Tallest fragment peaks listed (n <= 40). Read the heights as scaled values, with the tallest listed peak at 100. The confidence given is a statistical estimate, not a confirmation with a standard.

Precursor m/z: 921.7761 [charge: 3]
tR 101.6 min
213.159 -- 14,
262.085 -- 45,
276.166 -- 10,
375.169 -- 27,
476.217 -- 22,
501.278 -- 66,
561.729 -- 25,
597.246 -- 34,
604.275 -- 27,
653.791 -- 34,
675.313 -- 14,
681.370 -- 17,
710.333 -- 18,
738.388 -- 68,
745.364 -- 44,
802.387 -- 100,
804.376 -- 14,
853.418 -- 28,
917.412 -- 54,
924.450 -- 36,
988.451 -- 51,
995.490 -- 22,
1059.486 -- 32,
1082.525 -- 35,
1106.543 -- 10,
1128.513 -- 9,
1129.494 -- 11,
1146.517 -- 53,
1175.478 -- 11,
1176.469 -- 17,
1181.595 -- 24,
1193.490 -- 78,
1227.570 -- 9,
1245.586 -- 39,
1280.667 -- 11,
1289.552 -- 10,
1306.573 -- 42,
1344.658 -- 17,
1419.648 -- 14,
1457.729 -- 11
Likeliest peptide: NM[Oxidation]ITGAAQMDGGILVVSATDGPM[Oxidation]PQTR (prob. 90%)
Modified residues: oxidation on M2 and oxidation on M23; Theoretical neutral mass: 2762.3037 Da; Precursor mass error: +1.0 ppm; Intensity explained: 43%; Bond coverage: 10 of 26; Protein: Tr-type G domain-containing protein (PCOR1465_LOCUS51, A0A7S1MZA4); Location: 37-63; Measured neutral mass: 2762.306 Da; Order taken from the database: N1-M2, G5-A6, Q8-T19, P22-M23, P24-Q25, T26-R27
Explained peaks:
213.159 -- 14 [?],
262.085 -- 45 [b(2)],
276.166 -- 10 [y(2)],
375.169 -- 27 [b(3)],
476.217 -- 22 [b(4)],
501.278 -- 66 [y(4)],
561.729 -- 25 [?],
597.246 -- 34 [?],
604.275 -- 27 [b(6)],
653.791 -- 34 [?],
675.313 -- 14 [b(7)],
681.370 -- 17 [y(6)-CH4SO],
710.333 -- 18 [?],
738.388 -- 68 [y(7)-CH4SO],
745.364 -- 44 [y(6)],
802.387 -- 100 [y(7)],
804.376 -- 14 [?],
853.418 -- 28 [y(8)-CH4SO],
917.412 -- 54 [y(8)],
924.450 -- 36 [?],
988.451 -- 51 [?],
995.490 -- 22 [?],
1059.486 -- 32 [?],
1082.525 -- 35 [?],
1106.543 -- 10 [?],
1128.513 -- 9 [?],
1129.494 -- 11 [?],
1146.517 -- 53 [?],
1175.478 -- 11 [?],
1176.469 -- 17 [?],
1181.595 -- 24 [?],
1193.490 -- 78 [?],
1227.570 -- 9 [?],
1245.586 -- 39 [?],
1280.667 -- 11 [?],
1289.552 -- 10 [?],
1306.573 -- 42 [?],
1344.658 -- 17 [?],
1419.648 -- 14 [?],
1457.729 -- 11 [?]

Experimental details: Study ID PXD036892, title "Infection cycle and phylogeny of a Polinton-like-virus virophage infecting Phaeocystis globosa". Conditions of this sample: method: Q Exactive HF. Cleaved with trypsin. Fragmented using HCD.